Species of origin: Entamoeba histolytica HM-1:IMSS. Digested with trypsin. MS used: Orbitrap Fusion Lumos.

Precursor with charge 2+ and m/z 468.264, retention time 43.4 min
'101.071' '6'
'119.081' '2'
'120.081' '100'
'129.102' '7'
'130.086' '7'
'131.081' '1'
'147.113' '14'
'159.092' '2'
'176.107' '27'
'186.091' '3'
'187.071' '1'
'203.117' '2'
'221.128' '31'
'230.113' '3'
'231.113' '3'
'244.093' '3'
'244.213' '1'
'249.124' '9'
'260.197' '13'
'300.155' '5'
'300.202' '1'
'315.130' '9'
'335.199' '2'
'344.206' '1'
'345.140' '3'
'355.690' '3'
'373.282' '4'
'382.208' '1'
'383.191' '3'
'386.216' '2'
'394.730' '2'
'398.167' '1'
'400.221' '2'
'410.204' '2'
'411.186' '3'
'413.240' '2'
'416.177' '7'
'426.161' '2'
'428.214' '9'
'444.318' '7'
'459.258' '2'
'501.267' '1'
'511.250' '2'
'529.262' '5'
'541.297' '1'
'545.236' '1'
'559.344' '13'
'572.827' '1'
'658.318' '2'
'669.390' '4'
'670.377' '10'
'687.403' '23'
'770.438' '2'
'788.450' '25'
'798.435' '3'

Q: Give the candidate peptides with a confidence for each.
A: FTQDAIIK - 99%

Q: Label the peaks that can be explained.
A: 147.113 -> y1 | 260.197 -> y2 | 373.282 -> y3 | 444.318 -> y4 | 559.344 -> y5 | 687.403 -> y6 | 344.206 -> y6^2+ | 788.450 -> y7 | 394.730 -> y7^2+ | 249.124 -> b2 | 129.102 -> y1-18 | 130.086 -> y1-17 | 669.390 -> y6-18 | 670.377 -> y6-17 | 335.199 -> y6-18^2+ | 770.438 -> y7-18 | 386.216 -> y7-17^2+ | 231.113 -> b2-18 | 545.236 -> b5-18 | 658.318 -> b6-18 | 221.128 -> a2 | 459.258 -> precursor-18^2+ | 187.071 -> DA internal | 230.113 -> TQ internal | 244.093 -> QD internal | 300.155 -> DAI internal | 315.130 -> QDA internal | 345.140 -> TQD internal | 413.240 -> DAII internal | 416.177 -> TQDA internal | 428.214 -> QDAI internal | 101.071 -> immonium Q | 120.081 -> immonium F